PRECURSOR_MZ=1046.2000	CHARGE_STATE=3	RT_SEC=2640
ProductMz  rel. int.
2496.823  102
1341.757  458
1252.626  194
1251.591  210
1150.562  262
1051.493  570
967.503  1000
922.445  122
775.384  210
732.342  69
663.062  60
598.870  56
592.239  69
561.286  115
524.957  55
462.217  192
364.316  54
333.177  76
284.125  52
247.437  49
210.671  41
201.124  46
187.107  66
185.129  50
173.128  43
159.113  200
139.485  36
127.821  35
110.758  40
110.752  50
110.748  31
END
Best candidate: [+43.0058]-KKNNPRKYLRSVGDGETVEFDVVEGEK
Confidence: probable, 90%
Modifications: carbamylation on the N-terminus; Molecular formula: C135H218N40O46; Calculated mass: 3135.5949 Da; Mass error: -5.3 ppm; Matched intensity: 38%; Bond coverage: 8 of 26; Residues whose order the peaks leave open: K1-E16, D21-V22, G25-K27
Matched peaks: 333.177 (y3), 462.217 (y4), 561.286 (y5), 775.384 (y7), 922.445 (y8), 1051.493 (y9), 1150.562 (y10), 1251.591 (y11)

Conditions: In terms of species, the sample is from Homo sapiens. Method used for fragmentation: HCD.